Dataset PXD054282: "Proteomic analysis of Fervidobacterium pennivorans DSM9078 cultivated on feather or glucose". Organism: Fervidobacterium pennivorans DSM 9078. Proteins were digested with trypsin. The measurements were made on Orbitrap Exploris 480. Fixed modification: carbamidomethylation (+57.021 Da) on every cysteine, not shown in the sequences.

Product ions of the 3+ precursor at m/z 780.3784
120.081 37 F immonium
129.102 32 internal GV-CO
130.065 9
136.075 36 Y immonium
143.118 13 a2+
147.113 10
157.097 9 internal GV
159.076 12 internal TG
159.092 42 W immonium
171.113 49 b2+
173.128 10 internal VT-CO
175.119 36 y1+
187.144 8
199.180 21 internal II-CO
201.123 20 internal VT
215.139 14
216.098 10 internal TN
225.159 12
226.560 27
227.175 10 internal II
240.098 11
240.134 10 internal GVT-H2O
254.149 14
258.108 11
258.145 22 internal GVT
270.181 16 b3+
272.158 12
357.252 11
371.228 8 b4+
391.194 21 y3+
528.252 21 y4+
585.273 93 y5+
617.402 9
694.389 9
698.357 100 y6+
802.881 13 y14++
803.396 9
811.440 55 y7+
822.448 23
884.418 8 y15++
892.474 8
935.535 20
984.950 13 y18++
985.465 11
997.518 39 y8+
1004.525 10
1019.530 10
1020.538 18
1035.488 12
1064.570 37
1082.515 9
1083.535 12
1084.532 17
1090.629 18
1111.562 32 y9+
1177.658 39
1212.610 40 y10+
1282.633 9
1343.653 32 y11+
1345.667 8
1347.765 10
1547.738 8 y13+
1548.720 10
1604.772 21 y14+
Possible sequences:
  IGVTGGSYGGFMTNWIIGHTDR | 99%
Modified residues: none; Precursor mass error: -1.3 ppm; Bond coverage: 16 of 21; Residues whose order the peaks leave open: I1-G2, G5-S7, G10-F11, T20-D21